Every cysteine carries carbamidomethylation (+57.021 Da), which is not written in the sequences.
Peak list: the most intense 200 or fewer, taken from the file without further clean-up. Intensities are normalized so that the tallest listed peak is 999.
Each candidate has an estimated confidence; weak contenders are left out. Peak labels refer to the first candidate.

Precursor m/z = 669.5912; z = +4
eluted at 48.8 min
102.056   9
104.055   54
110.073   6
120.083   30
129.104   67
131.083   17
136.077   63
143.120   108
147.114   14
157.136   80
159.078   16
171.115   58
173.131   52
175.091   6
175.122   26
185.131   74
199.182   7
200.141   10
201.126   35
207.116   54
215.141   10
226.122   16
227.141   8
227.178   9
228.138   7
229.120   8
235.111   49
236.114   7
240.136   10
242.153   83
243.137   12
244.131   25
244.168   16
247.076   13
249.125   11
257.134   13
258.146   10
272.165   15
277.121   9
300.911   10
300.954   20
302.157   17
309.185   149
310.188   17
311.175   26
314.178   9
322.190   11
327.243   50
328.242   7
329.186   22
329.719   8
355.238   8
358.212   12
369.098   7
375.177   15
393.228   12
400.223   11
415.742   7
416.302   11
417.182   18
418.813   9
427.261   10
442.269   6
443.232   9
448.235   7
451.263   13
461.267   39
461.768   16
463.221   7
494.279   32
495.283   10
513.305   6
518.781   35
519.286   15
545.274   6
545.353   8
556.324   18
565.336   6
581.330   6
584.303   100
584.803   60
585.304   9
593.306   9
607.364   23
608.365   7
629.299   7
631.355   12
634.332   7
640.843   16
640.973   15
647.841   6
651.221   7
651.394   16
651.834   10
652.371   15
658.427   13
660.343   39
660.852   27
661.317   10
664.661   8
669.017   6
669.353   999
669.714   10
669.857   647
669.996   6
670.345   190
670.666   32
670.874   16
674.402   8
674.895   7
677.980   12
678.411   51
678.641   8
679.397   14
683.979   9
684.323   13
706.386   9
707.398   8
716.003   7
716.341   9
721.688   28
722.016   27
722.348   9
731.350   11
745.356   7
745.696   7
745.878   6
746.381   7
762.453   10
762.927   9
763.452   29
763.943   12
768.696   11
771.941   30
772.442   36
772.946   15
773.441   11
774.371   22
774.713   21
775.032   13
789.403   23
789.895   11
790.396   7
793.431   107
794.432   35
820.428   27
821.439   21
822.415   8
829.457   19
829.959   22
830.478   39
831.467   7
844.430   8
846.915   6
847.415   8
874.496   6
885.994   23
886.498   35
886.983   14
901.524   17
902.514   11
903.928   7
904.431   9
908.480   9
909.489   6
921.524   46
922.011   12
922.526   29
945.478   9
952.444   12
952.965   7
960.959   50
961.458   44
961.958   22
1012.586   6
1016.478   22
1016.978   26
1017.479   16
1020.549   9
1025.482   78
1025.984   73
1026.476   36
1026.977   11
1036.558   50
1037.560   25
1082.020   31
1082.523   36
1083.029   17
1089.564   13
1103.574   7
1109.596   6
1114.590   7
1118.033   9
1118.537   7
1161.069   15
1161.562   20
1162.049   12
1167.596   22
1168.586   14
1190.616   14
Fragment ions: 147.11 is y1 +K | 416.30 is y3 +LR | 545.35 is y4 +E | 658.43 is y5 +L | 329.72 is y5^2+ | 830.48 is y7 +GD | 415.74 is y7^2+ | 901.52 is y8 +A | 451.26 is y8^2+ | 1089.56 is y10 +GM | 1190.62 is y11 +T | 745.88 is y13^2+ +HY | 789.40 is y14^2+ +S | 846.92 is y15^2+ +D | 903.93 is y16^2+ +N | 960.96 is y17^2+ +N | 640.97 is y17^3+ | 1025.48 is y18^2+ +E | 683.98 is y18^3+ | 1082.02 is y19^2+ +I | 721.69 is y19^3+ | 745.36 is y20^3+ +A | 1161.07 is y21^2+ +S | 774.37 is y21^3+ | 185.13 is b2 +LA | 242.15 is b3 +G | 355.24 is b4 +I | 442.27 is b5 +S | 513.31 is b6 +A | 129.10 is y1-H2O | 200.14 is y3-NH3^2+ | 952.44 is y17-NH3^2+ | 1016.48 is y18-H2O^2+ | 1167.60 is b12-H2O | 157.14 is a2 | 327.24 is a4 | 240.14 is int GIS-H2O | 258.15 is int GIS | 272.17 is int ISA | 329.19 is int AGIS | 102.06 is E immonium | 104.06 is M immonium | 110.07 is H immonium | 136.08 is Y immonium | 722.02 is y19^3+ iso1 | 722.35 is y19^3+ iso2 | 745.70 is y20^3+ iso1 | 746.38 is y13^2+ iso1 | 847.42 is y15^2+ iso1 | 904.43 is y16^2+ iso1 | 961.46 is y17^2+ iso1 | 961.96 is y17^2+ iso2 | 1016.98 is y18-H2O^2+ iso1 | 1017.48 is y18-H2O^2+ iso2 | 1025.98 is y18^2+ iso1 | 1082.52 is y19^2+ iso1 | 1083.03 is y19^2+ iso2 | 1161.56 is y21^2+ iso1
Proposed peptide: LAGISAIENNDSHYTGMAGDLELRK, probability 0.99
Formula: C113H183N33O40S | Monoisotopic mass: 2674.3021 Da | Precursor mass error: +12.6 ppm | Intensity explained: 24% | Measured neutral mass: 2674.336 Da

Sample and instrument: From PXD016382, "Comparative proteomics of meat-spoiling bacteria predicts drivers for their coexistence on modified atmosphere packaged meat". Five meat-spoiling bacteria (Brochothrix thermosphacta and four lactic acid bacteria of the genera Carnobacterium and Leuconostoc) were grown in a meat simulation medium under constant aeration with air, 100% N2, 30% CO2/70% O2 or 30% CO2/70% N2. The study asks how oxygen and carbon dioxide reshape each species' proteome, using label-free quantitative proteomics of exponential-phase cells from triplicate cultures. Conditions of this sample: material: bacterial cells; medium: meat simulation medium; time: exponential growth phase. Proteins were subjected to digestion with trypsin. The spectra come from Q Exactive HF-X, and fragmentation was by HCD.